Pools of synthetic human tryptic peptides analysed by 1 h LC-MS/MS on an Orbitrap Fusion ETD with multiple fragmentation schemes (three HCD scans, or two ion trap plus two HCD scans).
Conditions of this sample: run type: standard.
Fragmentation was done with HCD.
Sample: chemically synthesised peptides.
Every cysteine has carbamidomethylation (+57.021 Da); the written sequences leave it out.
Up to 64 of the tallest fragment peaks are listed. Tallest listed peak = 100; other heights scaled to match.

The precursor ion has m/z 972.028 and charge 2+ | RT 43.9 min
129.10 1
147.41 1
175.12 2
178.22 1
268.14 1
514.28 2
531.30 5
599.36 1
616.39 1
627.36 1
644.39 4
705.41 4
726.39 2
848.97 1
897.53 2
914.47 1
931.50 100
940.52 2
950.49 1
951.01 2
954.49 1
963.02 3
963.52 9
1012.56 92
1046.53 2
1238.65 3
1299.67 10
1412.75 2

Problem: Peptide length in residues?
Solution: Length: 17 residues.

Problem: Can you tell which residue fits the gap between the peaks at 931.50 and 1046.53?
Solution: The gap comes to 115.03. The residue that fits is aspartate (D), residue mass 115.03.

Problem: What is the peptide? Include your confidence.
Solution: VFQRIPGVDPENVFIGR (99%)

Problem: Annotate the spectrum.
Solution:
ion	m/z
y1+	175.12
b4-NH3+	514.28
b4+	531.30
a5+	616.39
b5-NH3+	627.36
b5+	644.39
y6+	705.41
b13++	726.39
y15++	848.97
b8+	897.53
y8-NH3+	914.47
y8+	931.50
precursor-H2O++	963.02
precursor-NH3++	963.52
b9+	1012.56
y9+	1046.53
b11+	1238.65
y12+	1299.67
y13+	1412.75

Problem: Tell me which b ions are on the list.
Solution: b4, b5, b8, b9, b11 and b13.

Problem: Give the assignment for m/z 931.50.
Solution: Assignment for m/z 931.50: y8+, i.e. the last 8 residues (PENVFIGR), charge 1+.